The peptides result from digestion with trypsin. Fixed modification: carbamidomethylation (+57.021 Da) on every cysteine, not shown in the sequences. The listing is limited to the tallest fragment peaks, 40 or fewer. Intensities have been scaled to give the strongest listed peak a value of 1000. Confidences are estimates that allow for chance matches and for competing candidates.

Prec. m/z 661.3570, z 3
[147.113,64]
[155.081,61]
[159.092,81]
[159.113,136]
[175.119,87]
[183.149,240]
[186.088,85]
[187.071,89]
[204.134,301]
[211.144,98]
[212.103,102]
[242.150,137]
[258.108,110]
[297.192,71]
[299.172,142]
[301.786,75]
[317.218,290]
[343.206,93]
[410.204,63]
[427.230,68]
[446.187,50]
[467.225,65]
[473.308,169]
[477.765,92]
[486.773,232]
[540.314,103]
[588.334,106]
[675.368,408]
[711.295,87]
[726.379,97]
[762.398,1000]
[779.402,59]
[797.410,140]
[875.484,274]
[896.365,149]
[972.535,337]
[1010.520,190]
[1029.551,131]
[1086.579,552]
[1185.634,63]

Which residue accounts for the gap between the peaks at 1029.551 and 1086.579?
The separation is 57.028, consistent with glycine (G) at residue mass 57.021.

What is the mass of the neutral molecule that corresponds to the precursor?
Result 1981.049 Da; calc: (m/z − 1.00728) × 3.

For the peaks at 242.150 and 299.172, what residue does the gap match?
Gap: 57.022 | Match: glycine (G) | Residue mass: 57.021

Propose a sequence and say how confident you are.
GAIGQIGEAVGGPLSSDGVIGK [firm]

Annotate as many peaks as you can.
{"762.398": "y8", "1086.579": "y12", "675.368": "y7", "972.535": "y10", "204.134": "y2", "317.218": "y3", "875.484": "y9", "183.149": "int PL-CO", "486.773": "y10 2+", "1010.520": "b12", "473.308": "y5", "299.172": "b4", "797.410": "b9", "242.150": "b3", "159.113": "y3 2+", "1029.551": "y11", "258.108": "int GEA", "588.334": "y6", "540.314": "b6", "212.103": "int GGP", "211.144": "int PL", "726.379": "b8", "477.765": "y10-H2O 2+", "187.071": "int GE", "186.088": "int GQ", "427.230": "b5", "147.113": "y1", "410.204": "b5-NH3", "1185.634": "y13", "155.081": "int GP", "779.402": "b9-H2O"}

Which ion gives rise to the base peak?
The ion y8 accounts for m/z 762.398: the last 8 residues (SSDGVIGK), charge 1+.

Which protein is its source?
Uncharacterized protein (SMACR_04724, A0A8S8ZL00), residues 57 to 78.

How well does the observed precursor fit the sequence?
A theoretical m/z of 661.3566 puts the error at +0.6 ppm.